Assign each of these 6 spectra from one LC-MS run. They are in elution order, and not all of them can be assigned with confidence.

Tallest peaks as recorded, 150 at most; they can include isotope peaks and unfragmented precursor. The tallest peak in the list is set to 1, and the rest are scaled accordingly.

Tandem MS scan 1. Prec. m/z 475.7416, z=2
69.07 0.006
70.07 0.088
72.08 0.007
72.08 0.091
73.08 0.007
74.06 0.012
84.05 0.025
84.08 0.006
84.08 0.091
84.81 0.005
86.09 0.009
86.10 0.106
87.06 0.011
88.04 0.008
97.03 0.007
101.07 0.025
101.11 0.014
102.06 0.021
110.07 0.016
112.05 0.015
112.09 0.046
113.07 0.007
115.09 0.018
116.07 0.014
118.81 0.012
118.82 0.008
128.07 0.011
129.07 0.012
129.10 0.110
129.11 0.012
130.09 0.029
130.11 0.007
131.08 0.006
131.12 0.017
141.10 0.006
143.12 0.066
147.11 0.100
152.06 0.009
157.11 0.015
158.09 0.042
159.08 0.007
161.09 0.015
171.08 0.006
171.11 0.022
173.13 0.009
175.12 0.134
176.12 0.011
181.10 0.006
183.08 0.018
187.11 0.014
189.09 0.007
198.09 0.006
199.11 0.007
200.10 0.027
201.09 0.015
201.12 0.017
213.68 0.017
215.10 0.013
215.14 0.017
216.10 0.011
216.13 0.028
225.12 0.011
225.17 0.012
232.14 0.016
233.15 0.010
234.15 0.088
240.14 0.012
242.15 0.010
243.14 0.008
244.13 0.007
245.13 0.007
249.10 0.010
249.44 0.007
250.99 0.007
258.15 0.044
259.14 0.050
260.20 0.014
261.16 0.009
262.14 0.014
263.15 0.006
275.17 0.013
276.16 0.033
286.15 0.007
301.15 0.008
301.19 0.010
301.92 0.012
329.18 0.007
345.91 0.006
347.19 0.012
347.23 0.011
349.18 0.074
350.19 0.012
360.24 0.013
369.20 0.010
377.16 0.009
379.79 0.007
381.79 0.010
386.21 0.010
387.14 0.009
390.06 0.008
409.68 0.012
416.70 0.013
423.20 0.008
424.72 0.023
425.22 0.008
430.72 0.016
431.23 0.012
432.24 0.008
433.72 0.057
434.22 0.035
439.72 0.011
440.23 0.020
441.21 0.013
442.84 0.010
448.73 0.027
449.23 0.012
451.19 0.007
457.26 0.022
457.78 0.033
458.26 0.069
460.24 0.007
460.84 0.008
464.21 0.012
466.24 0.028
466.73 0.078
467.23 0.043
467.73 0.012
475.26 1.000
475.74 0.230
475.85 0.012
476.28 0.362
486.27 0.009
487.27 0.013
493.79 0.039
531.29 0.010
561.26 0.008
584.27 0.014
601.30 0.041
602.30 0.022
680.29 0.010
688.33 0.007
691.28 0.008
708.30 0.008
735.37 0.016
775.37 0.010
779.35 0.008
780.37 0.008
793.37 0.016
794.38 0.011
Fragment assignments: 84.05 = immonium E-H2O; 86.10 = immonium L/I; 88.04 = immonium D; 102.06 = immonium E; 112.09 = immonium R-NH3; 129.11 = a(1); 157.11 = y(1)-H2O; 158.09 = y(1)-NH3; 175.12 = y(1); 176.12 = y(1) 13C; 245.13 = y(2)-NH3; 301.15 = b(5) 2+; 349.18 = y(3); 350.19 = y(3) 13C; 464.21 = y(4); 466.24 = prec-H2O 2+; 466.73 = prec-NH3 2+; 467.23 = prec-NH3 2+ 13C; 467.73 = prec-NH3 2+ 13C2; 486.27 = b(4); 584.27 = b(5)-NH3; 601.30 = b(5); 602.30 = b(5) 13C; 680.29 = y(6); 688.33 = b(6); 775.37 = b(7); 793.37 = y(7); 794.38 = y(7) 13C
Top candidate: RLSEDSSR via the M+1 peak
Reliability: strong, 95%
Lower-ranked matches: none
Theoretical neutral mass: 948.4625 Da | Share of listed intensity explained: 18% | Source protein: Protein Mis18-alpha (MIS18A, Q9NYP9) | Position in protein: 34-41

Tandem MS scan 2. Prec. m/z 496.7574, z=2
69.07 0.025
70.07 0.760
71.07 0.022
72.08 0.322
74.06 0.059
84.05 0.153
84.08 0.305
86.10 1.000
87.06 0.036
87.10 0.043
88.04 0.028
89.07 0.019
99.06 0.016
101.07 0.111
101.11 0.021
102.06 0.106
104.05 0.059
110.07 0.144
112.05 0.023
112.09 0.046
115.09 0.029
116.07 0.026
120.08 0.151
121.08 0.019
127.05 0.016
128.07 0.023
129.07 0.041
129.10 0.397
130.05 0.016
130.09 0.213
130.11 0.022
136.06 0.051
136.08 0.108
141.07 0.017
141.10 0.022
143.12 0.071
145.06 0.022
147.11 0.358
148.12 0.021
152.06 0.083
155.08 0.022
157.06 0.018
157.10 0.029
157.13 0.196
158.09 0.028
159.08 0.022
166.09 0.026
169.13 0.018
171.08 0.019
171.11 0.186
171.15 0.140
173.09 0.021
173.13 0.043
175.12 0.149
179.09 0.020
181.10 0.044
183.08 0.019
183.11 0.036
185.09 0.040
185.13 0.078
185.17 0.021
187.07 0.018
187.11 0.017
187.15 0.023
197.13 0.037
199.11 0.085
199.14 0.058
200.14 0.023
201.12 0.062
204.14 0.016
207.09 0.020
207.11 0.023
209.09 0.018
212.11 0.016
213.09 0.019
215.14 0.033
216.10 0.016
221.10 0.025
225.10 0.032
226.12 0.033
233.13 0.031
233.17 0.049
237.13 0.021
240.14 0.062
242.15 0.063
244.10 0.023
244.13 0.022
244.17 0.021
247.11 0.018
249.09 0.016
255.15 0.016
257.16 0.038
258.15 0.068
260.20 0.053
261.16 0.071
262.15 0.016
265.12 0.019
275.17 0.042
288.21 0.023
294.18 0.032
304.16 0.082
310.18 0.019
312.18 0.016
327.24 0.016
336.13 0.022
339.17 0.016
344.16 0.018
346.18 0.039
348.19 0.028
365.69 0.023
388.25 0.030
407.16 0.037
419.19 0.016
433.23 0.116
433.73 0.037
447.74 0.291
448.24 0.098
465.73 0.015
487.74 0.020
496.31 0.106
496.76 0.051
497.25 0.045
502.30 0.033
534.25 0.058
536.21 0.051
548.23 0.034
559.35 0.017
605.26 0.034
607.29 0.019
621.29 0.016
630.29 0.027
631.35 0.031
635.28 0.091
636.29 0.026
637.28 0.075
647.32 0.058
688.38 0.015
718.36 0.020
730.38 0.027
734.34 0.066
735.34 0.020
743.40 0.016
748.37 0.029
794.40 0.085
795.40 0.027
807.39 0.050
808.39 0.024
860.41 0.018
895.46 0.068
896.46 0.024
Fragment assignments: 70.07 = immonium P; 71.07 = immonium P 13C; 74.06 = immonium T; 84.05 = immonium E-H2O; 84.08 = immonium K-NH3; 86.10 = immonium L/I; 87.06 = immonium N; 87.10 = immonium L/I 13C; 101.07 = immonium Q; 101.11 = immonium K; 102.06 = immonium E; 129.10 = y(1)-H2O; 130.09 = y(1)-NH3; 130.11 = y(1)-H2O 13C; 136.08 = immonium Y; 147.11 = y(1); 148.12 = y(1) 13C; 171.11 = a(2); 181.10 = b(2)-H2O; 199.11 = b(2); 257.16 = y(2)-H2O; 258.15 = y(2)-NH3; 275.17 = y(2); 344.16 = b(3)-H2O; 388.25 = y(3); 407.16 = int. YEN; 496.76 = prec 2+; 502.30 = y(4); 605.26 = b(5); 631.35 = y(5); 794.40 = y(6); 795.40 = y(6) 13C; 895.46 = y(7); 896.46 = y(7) 13C
Top candidate: PTYENLQK
Reliability: very strong, 99%
Lower-ranked matches: none
Theoretical neutral mass: 991.4975 Da | Error: +2.8 ppm | Share of listed intensity explained: 48% | Source protein: ADP-ribose glycohydrolase OARD1 (OARD1, Q9Y530) | Position in protein: 91-98

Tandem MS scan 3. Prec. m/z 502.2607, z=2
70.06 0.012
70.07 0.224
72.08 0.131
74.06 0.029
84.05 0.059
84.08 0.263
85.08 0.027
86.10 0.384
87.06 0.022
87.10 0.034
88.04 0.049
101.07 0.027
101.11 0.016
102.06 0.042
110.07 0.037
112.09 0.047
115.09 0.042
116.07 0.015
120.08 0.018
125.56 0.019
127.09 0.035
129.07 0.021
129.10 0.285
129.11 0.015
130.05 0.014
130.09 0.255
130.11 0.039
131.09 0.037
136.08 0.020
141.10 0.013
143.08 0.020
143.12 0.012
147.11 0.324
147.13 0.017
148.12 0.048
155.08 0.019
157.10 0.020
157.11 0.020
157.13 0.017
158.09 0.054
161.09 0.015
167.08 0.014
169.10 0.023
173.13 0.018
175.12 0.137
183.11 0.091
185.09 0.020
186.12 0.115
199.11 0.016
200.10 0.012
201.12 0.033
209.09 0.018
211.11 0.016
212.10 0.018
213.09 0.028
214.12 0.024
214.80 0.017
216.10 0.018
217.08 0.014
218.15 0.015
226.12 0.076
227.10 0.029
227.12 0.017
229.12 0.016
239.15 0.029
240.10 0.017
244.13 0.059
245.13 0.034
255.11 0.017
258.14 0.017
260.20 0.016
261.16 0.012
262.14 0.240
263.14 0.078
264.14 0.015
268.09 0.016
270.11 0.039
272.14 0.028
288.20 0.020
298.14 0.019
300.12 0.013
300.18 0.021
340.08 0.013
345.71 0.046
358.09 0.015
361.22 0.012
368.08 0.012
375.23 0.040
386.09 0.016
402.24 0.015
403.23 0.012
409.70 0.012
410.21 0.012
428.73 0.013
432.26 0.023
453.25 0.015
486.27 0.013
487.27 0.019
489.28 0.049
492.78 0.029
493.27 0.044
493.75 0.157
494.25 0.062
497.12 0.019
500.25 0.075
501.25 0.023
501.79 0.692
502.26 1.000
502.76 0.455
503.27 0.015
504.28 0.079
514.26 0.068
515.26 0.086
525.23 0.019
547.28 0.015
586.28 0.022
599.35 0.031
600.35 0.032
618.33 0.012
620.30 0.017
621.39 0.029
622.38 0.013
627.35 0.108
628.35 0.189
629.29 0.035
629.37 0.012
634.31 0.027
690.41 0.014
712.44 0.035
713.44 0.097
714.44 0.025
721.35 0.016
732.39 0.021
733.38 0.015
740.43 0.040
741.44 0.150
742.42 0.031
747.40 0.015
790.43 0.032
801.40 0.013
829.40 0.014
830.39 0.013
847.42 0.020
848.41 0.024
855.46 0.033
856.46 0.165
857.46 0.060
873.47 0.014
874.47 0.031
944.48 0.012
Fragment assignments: 84.05 = immonium E-H2O; 86.10 = immonium L/I; 87.10 = immonium L/I 13C; 88.04 = immonium D; 102.06 = immonium E; 112.09 = immonium R-NH3; 129.11 = a(1); 157.11 = y(1)-H2O; 158.09 = y(1)-NH3; 175.12 = y(1); 244.13 = y(4)-NH3 2+; 245.13 = y(2)-NH3; 255.11 = b(2)-NH3; 272.14 = b(2); 375.23 = y(3); 486.27 = y(4)-H2O; 493.75 = prec-NH3 2+; 494.25 = prec-NH3 2+ 13C; 500.25 = b(4); 501.25 = b(4) 13C; 502.26 = prec 2+; 502.76 = prec 2+ 13C; 503.27 = prec 2+ 13C2; 504.28 = y(4); 629.29 = b(5); 732.39 = y(6); 829.40 = b(7); 830.39 = y(7)-NH3; 847.42 = y(7)
Top candidate: RDLDELSR
Reliability: weak, 60%
Lower-ranked matches: none

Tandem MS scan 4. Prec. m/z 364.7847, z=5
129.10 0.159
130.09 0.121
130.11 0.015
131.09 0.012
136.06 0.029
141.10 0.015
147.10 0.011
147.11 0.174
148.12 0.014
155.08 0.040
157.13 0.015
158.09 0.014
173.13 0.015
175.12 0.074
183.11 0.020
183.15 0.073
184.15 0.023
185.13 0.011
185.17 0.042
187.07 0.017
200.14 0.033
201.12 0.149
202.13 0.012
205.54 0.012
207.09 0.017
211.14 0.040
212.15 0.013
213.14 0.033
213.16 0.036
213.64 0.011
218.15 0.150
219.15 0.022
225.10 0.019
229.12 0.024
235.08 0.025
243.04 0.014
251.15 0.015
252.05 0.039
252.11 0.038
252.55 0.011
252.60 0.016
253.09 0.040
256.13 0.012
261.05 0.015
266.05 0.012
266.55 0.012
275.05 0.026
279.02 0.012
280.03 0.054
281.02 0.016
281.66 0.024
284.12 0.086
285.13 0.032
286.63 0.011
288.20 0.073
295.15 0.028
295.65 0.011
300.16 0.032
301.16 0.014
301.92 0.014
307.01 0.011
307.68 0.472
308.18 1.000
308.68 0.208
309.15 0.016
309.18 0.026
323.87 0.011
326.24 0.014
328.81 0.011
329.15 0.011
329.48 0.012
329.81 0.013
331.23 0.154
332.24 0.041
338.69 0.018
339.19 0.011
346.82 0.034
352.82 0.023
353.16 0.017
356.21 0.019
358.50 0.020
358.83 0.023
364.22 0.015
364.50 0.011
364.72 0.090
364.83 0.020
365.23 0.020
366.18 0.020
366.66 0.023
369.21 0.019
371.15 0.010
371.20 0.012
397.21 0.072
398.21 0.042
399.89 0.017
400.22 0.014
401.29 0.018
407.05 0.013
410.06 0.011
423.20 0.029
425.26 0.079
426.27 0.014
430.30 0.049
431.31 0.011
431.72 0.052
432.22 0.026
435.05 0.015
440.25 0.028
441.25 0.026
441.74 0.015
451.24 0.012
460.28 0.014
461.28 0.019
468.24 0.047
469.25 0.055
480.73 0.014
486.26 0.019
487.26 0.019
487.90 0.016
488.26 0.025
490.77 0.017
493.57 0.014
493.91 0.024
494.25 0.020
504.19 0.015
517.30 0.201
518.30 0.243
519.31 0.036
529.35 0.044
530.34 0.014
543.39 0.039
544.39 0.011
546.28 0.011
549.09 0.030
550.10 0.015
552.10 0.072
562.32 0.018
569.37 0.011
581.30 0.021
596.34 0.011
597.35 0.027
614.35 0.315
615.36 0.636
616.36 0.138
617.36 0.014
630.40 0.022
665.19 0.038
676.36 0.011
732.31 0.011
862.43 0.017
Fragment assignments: 158.09 = y(1)-NH3; 175.12 = y(1); 201.12 = a(2); 202.13 = a(2) 13C; 213.14 = y(3) 2+; 213.64 = y(3) 2+ 13C; 229.12 = b(2); 281.66 = y(4) 2+; 288.20 = y(2); 423.20 = b(7) 2+; 425.26 = y(3); 426.27 = y(3) 13C; 431.72 = y(7) 2+; 432.22 = y(7) 2+ 13C; 488.26 = y(8) 2+; 493.57 = y(12) 3+; 493.91 = y(12) 3+ 13C; 562.32 = y(4); 676.36 = y(5); 862.43 = y(7)
Top candidate: IDLHNHDLGENHHLR
Reliability: strong, 90%
Lower-ranked matches: none
Theoretical neutral mass: 1818.8874 Da | Error: -0.1 ppm | Share of listed intensity explained: 10% | Source protein: Polypyrimidine tract-binding protein 1 (PTBP1, P26599) | Position in protein: 535-549 | Specificity: one end was not made by the enzyme

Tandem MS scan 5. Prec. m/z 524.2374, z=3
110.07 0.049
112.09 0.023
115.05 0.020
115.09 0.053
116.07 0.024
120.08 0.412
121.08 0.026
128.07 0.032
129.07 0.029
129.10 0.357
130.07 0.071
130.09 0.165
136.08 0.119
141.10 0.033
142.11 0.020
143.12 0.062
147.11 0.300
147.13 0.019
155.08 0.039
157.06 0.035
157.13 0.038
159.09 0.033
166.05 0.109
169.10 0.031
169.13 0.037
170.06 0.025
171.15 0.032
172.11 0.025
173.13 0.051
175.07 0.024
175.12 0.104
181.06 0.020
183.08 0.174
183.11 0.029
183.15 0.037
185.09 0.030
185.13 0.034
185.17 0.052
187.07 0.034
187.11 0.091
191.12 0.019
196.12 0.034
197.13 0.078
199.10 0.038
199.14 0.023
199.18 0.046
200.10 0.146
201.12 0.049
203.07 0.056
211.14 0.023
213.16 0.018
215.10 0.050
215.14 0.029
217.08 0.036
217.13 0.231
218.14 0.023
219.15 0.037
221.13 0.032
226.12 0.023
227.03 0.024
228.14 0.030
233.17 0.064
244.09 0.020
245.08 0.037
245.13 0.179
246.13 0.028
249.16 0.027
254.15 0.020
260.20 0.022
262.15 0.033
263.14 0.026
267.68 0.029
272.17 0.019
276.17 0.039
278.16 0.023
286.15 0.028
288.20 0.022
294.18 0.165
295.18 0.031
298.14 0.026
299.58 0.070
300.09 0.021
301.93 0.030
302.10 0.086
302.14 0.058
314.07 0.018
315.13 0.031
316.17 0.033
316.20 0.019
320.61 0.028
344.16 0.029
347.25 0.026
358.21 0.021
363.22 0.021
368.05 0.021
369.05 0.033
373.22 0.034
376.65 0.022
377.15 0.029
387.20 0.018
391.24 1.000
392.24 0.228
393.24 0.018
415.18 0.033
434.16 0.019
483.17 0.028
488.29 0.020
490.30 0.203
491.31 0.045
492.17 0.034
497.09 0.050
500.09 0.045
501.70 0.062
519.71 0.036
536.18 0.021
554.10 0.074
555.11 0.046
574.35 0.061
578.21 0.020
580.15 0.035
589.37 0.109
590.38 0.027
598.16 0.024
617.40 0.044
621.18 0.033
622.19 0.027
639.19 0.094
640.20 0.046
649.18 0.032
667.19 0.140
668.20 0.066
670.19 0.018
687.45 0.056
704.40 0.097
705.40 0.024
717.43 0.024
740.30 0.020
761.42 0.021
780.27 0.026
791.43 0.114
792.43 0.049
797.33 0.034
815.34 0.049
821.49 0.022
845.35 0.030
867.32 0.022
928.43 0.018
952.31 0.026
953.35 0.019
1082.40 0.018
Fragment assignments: 120.08 = immonium F; 121.08 = immonium F 13C; 129.10 = y(1)-H2O; 130.09 = y(1)-NH3; 147.11 = y(1); 169.13 = int. VP-CO; 171.15 = int. VV-CO; 172.11 = a(2); 173.13 = int. LS-CO; 175.07 = int. SD-CO; 183.08 = b(2)-NH3; 183.11 = int. LS-H2O; 187.11 = int. DV-CO; 196.12 = y(3) 2+; 197.13 = int. VP; 199.14 = int. VV; 200.10 = b(2); 201.12 = int. LS; 203.07 = int. SD; 215.10 = int. DV; 217.13 = int. PF-CO; 218.14 = int. PF-CO 13C; 244.09 = int. QD; 245.13 = int. PF; 246.13 = int. PF 13C; 276.17 = y(2)-H2O; 294.18 = y(2); 295.18 = y(2) 13C; 302.14 = int. SDV; 315.13 = b(3); 373.22 = y(3)-H2O; 391.24 = y(3); 392.24 = y(3) 13C; 393.24 = y(3) 13C2; 490.30 = y(4); 491.31 = y(4) 13C; 497.09 = b(4); 554.10 = b(5); 555.11 = b(5) 13C; 589.37 = y(5); 590.38 = y(5) 13C; 639.19 = a(6); 640.20 = a(6) 13C; 649.18 = b(6)-H2O; 667.19 = b(6); 704.40 = y(6); 705.40 = y(6) 13C; 780.27 = b(7); 791.43 = y(7); 792.43 = y(7) 13C
Top candidate: AQDEGLLSDVVPFK with an iron(III) ion in place of three protons (+52.911 Da); the site is not settled
Reliability: strong, 90%
Lower-ranked matches: none
Source protein: Trifunctional enzyme subunit beta, mitochondrial (HADHB, P55084) | Position in protein: 255-268

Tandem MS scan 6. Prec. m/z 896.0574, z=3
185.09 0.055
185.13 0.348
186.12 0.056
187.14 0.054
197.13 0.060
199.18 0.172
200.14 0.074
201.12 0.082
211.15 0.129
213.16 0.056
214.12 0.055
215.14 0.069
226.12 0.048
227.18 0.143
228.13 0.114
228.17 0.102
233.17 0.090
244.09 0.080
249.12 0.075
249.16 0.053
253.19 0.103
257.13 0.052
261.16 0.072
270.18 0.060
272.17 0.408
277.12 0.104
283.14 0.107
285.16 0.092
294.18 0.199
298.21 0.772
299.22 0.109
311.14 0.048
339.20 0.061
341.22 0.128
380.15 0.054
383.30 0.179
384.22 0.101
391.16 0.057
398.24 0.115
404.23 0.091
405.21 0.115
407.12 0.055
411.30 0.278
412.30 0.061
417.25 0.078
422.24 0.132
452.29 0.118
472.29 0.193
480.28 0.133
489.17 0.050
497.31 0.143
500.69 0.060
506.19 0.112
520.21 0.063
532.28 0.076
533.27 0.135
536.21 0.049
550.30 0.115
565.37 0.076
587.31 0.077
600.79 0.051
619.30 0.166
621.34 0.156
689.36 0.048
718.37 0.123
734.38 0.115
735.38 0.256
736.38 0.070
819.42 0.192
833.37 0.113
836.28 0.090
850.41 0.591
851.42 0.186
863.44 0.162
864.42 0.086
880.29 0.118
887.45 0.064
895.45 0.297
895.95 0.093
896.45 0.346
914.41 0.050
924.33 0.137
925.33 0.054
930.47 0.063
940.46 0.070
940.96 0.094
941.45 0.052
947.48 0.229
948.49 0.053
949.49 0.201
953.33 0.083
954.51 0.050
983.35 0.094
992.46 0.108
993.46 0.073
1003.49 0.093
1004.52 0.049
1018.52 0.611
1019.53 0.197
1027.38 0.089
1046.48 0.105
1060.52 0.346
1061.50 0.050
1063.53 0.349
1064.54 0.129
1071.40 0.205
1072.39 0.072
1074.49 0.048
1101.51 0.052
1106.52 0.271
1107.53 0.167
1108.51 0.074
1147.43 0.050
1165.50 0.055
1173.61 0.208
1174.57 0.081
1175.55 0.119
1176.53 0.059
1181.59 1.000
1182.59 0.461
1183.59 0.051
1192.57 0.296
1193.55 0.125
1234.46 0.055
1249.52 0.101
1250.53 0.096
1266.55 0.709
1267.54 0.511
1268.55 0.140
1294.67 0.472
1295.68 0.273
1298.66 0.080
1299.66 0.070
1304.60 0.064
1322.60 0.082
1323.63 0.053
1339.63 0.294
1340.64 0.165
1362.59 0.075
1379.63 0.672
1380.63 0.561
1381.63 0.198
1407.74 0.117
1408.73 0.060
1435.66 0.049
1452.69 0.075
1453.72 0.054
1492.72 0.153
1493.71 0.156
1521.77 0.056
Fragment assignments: 211.15 = b(2); 270.18 = a(3); 294.18 = y(2); 391.16 = int. FEN; 404.23 = y(3)-H2O; 405.21 = y(3)-NH3; 422.24 = y(3); 533.27 = y(4)-NH3; 550.30 = y(4); 621.34 = y(5); 735.38 = y(6); 736.38 = y(6) 13C; 833.37 = y(7)-NH3; 850.41 = y(7); 851.42 = y(7) 13C; 924.33 = b(9); 925.33 = b(9) 13C; 949.49 = y(8); 1046.48 = y(9)-NH3; 1063.53 = y(9); 1071.40 = b(10); 1072.39 = b(10) 13C; 1174.57 = y(10)-H2O; 1175.55 = y(10)-NH3; 1192.57 = y(10); 1234.46 = b(11); 1322.60 = y(11)-NH3; 1339.63 = y(11); 1340.64 = y(11) 13C
Top candidate: LPSTGEGTQFYLFENVDNAQQFK with an iron(III) ion in place of three protons (+52.911 Da) (unlocalised)
Reliability: strong, 90%
Lower-ranked matches: none
Source protein: Heme oxygenase 2 (HMOX2, P30519) | Position in protein: 177-199

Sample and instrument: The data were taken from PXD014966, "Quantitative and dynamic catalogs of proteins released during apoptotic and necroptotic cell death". The biological material was derived from Homo sapiens. Sample conditions: time: 1 h; method: label-free. Enzymatic digestion was performed using trypsin. Fragmentation used: HCD.